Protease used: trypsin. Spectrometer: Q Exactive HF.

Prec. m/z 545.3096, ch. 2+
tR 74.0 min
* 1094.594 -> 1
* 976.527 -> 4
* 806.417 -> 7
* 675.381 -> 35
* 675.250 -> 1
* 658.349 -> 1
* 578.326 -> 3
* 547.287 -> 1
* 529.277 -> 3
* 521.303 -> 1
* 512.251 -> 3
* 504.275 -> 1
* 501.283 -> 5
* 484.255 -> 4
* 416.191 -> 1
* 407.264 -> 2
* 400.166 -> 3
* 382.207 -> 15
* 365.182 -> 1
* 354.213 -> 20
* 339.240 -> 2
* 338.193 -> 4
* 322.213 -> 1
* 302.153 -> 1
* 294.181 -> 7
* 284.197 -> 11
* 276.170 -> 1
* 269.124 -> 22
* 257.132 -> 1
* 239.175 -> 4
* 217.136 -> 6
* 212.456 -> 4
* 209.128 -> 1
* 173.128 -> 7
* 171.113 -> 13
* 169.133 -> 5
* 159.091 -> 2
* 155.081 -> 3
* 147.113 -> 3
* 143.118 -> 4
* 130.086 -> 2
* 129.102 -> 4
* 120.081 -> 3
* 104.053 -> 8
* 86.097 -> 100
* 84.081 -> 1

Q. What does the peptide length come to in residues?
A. It contains 10 residues.

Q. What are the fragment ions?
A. 147.113 = y1 +K | 294.181 = y2 +F | 407.264 = y3 +I | 521.303 = y4 +N | 578.326 = y5 +G | 675.381 = y6 +P | 338.193 = y6++ | 806.417 = y7 +M | 976.527 = y9 +GI | 171.113 = b2 +IG | 284.197 = b3 +I | 129.102 = y1-H2O | 130.086 = y1-NH3 | 276.170 = y2-H2O | 504.275 = y4-NH3 | 658.349 = y6-NH3 | 143.118 = a2 | 155.081 = int PG | 269.124 = int PGN | 302.153 = int GIM | 382.207 = int PGNI | 400.166 = int MPGN | 529.277 = int PGNIF | 84.081 = Imm-K-NH3 | 86.097 = Imm-L/I | 104.053 = Imm-M | 120.081 = Imm-F

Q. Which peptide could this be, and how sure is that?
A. {"IGIMPGNIFK": "very high"}